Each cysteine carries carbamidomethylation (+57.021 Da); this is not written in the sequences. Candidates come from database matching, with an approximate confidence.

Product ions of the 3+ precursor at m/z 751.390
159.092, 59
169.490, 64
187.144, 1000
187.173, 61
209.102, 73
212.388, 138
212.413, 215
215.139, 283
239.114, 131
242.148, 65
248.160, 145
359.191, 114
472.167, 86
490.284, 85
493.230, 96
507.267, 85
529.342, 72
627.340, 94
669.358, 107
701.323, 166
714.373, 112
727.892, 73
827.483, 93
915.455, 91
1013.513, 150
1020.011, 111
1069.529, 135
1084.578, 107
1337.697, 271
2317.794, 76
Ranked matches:
- TLYDIAHTPGVAADLSHIETK	0.99
Molecular formula: C100H158N26O33
Calculated monoisotopic mass: 2251.1485 Da
Taxon: Homo sapiens
Order not shown by the fragments: T1-L2, Y3-D4, I5-T8, P9-G10, A13-L15, I18-E19, T20-K21
Fragment ions:
159.092, 59 "n/a"
169.490, 64 "n/a"
187.144, 1000 "a2"
187.173, 61 "n/a"
209.102, 73 "internal-AH"
212.388, 138 "n/a"
212.413, 215 "n/a"
215.139, 283 "b2"
239.114, 131 "internal-HT"
242.148, 65 "internal-VAA"
248.160, 145 "y2"
359.191, 114 "y3-H2O"
472.167, 86 "n/a"
490.284, 85 "y4"
493.230, 96 "b4"
507.267, 85 "y9++"
529.342, 72 "n/a"
627.340, 94 "y5"
669.358, 107 "y13++"
701.323, 166 "n/a"
714.373, 112 "y6"
727.892, 73 "n/a"
827.483, 93 "n/a"
915.455, 91 "b8"
1013.513, 150 "y9"
1020.011, 111 "n/a"
1069.529, 135 "b10"
1084.578, 107 "y10"
1337.697, 271 "y13"
2317.794, 76 "n/a"

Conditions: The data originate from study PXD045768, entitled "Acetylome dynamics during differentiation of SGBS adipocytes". The origin of the sample is Homo sapiens. Conditions of this sample: strain: SGBS; material: differentiating adipocytes (cells); treatment: adipogenic differentiation; extract: acetyl-lysine immunoaffinity enriched peptides. Proteolysis: trypsin. For these measurements the instrument was Q Exactive HF.